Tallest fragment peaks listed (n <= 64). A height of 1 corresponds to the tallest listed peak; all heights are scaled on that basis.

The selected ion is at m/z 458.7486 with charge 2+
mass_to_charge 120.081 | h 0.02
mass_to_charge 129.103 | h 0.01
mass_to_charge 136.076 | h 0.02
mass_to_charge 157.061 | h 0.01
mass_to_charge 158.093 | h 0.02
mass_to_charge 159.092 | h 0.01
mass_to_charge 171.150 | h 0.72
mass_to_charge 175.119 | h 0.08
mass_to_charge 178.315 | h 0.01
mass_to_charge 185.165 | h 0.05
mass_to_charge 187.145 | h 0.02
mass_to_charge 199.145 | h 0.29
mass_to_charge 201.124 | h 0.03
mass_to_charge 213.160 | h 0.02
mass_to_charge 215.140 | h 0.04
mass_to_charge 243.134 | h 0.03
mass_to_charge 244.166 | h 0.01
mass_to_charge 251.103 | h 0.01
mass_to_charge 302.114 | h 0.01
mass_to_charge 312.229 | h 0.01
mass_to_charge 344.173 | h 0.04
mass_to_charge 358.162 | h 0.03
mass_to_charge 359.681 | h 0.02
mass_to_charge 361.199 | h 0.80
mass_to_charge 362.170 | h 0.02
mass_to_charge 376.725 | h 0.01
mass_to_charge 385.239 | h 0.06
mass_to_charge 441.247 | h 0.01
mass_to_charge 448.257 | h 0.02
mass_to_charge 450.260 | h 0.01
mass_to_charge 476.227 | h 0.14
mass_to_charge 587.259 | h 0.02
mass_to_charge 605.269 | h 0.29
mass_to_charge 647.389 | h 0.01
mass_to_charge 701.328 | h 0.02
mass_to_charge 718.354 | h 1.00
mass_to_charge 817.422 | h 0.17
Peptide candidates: {"VVIEDWR": "99%"}
Modifications: none; Chemical formula: C42H65N11O12; Error: +1.3 ppm; Backbone bonds with an ion: 6 of 6; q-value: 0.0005; Protein: IgGFc-binding protein (FCGBP, Q9Y6R7); Species: Homo sapiens; Neutral mass: 915.483 Da; Peptide ends: one end was not made by the enzyme
Explained peaks:
158.093 → y(1)-17
159.092 → Imm-W
171.150 → a(2)
175.119 → y(1)
185.165 → int. VI-28
199.145 → b(2)
213.160 → int. VI
215.140 → int. IE-28
243.134 → int. IE
302.114 → int. DW
312.229 → b(3)
344.173 → y(2)-17
358.162 → int. IED
359.681 → y(5)(2+)
361.199 → y(2)
476.227 → y(3)
587.259 → y(4)-18
605.269 → y(4)
701.328 → y(5)-17
718.354 → y(5)
817.422 → y(6)

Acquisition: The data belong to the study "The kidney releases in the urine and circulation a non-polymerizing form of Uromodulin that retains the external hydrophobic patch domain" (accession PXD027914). Taxonomy: Homo sapiens. Recorded for this sample: method: Orbitrap Fusion Lumos, trypsin digest, EThcD. Protein cleavage by trypsin. Fragmentation | HCD.